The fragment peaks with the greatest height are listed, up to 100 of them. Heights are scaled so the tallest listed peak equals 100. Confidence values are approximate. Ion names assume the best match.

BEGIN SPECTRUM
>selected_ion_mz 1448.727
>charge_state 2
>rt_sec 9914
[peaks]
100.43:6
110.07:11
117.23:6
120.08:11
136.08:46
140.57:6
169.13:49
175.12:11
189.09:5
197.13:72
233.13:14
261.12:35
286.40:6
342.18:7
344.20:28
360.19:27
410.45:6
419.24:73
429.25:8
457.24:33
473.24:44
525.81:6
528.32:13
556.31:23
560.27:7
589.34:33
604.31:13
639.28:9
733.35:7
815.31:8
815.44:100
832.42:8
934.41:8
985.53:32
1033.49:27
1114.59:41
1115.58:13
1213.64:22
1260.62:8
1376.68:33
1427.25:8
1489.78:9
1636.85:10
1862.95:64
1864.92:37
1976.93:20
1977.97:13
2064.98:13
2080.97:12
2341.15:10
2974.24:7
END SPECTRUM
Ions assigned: y1 +R at 175.12; y3 +PF at 419.24; y5 +GI at 589.34; y7 +PE at 815.44; y9 +GL at 985.53; y10 +E at 1114.59; y11 +V at 1213.64; y13 +LY at 1489.78; y14 +F at 1636.85; y16 +PE at 1862.95; y17 +N[+0.9840] at 1977.97; y20 +FES at 2341.15; b2 +VP at 197.13; b3 +Y at 360.19; b4 +P at 457.24; b5 +V at 556.31; b7 +FE at 832.42; y22-NH3(2+) at 1260.62; b3-H2O at 342.18; b18-NH3 at 2064.98; a2 at 169.13; a4 at 429.25; a5 at 528.32; int PY-CO at 233.13; int PY at 261.12; int PVF at 344.20; int PVFE at 473.24; int PYPVF at 604.31; int PYPVFE at 733.35; immonium F at 120.08; immonium Y at 136.08
Interpretation: VPYPVFESN[+0.9840]PEFLYVEGLPEGIPFR (98%)
Mods: deamidation on N9
Chemical formula: C140H198N28O39
Calculated monoisotopic mass: 2895.4371 Da
Cleavages seen: 16 of 24
Protein match: General transcription factor II-I (GTF2I, P78347)
Residues: 595-619
Taxon: Homo sapiens

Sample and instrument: The origin of the sample is Homo sapiens. Sample details: strain: primary erythroid progenitor (CFU-E) cells; material: whole cell lysate; clinical group: healthy donor; treatment: unstimulated, growth factor deprived; method: label-free LC-MS/MS, Q Exactive. For digestion, trypsin was used. Dissociation method: HCD.